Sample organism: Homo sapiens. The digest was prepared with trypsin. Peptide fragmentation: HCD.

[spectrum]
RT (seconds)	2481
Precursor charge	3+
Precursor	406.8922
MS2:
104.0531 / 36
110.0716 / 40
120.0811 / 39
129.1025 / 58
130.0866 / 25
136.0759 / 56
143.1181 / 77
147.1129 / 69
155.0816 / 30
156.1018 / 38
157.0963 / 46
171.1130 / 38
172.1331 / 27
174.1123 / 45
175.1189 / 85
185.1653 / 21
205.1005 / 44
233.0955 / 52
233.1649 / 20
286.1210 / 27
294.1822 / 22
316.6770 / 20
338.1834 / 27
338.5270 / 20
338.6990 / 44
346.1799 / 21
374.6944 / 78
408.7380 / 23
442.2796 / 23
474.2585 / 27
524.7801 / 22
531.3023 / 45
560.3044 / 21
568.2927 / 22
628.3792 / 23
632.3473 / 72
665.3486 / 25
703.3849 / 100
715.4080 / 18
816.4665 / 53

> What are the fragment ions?
y1 147.11, y5 531.30, y6 632.35, y6 2+ 316.68, y7 703.38, y8 816.47, y8 2+ 408.74, y9 2+ 474.26, y10 2+ 524.78, y11 2+ 560.30, b2 171.11, y1-H2O 129.10, y1-NH3 130.09, a2 143.12, internal TML 346.18, M immonium 104.05

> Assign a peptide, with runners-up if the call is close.
  VATMLATGGNRK: 0.99

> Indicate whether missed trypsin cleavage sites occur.
1, on the C-terminal side of R11.